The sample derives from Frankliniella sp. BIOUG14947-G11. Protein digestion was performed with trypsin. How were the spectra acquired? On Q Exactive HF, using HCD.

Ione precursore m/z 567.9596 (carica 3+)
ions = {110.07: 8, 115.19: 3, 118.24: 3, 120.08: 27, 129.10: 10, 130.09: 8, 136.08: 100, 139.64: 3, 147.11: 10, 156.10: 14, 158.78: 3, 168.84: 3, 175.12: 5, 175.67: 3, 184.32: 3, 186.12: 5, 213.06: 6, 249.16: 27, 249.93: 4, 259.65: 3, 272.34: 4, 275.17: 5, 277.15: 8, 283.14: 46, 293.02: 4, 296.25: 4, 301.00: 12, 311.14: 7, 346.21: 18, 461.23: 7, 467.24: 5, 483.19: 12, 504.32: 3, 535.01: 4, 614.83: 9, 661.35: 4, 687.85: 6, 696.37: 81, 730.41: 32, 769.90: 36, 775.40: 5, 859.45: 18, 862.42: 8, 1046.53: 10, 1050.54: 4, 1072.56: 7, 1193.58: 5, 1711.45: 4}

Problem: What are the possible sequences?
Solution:
- YFYRPLSNK(lac)DAGAK (high)

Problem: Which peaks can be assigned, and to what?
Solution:
- 147.11: y1
- 275.17: y3
- 346.21: y4
- 461.23: y5
- 661.35: y6
- 775.40: y7
- 862.42: y8
- 1072.56: y10
- 614.83: y11 2+
- 696.37: y12 2+
- 769.90: y13 2+
- 311.14: b2
- 129.10: y1-H2O
- 130.09: y1-NH3
- 687.85: y12-NH3 2+
- 283.14: a2
- 467.24: internal FYR
- 120.08: immonium F
- 136.08: immonium Y